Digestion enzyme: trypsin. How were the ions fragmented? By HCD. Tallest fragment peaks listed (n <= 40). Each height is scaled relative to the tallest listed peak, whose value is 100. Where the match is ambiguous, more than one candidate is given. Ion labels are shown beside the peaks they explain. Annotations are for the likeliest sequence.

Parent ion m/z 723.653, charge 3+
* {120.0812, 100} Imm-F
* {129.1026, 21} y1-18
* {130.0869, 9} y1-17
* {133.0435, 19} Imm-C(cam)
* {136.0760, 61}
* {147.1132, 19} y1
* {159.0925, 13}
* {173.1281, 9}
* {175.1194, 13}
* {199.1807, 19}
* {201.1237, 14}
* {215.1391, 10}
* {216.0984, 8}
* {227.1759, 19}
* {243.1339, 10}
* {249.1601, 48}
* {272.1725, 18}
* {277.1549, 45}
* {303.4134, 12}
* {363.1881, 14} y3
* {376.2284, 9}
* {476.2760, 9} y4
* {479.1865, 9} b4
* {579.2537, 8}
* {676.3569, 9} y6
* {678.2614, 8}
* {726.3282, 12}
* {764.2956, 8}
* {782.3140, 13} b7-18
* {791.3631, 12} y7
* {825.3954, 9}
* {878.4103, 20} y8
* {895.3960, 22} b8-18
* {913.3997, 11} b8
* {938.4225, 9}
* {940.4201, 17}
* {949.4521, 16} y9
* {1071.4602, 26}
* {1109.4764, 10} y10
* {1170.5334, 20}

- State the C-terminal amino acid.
  Lysine, i.e. K.

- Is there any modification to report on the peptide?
  Yes, cyclisation to pyroglutamate on the N-terminus and carbamidomethylation on C10.

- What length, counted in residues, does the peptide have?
  Residues: 19.

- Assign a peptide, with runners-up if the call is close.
  (-17.03)-QEHTFSSLFC(+57.02)ASDAEISEK
Assignment confidence: 0.99
Other possibilities: -

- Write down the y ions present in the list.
  y1, y3, y4, y6, y7, y8, y9 and y10.

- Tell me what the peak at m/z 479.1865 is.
  m/z 479.1865 is labelled b4, which refers to the first 4 residues (QEHT), charge 1+.

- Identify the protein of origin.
  Murinoglobulin-1 (Mug1, P28665, Mus musculus), residues 914 to 932.

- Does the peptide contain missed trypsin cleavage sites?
  No missed sites.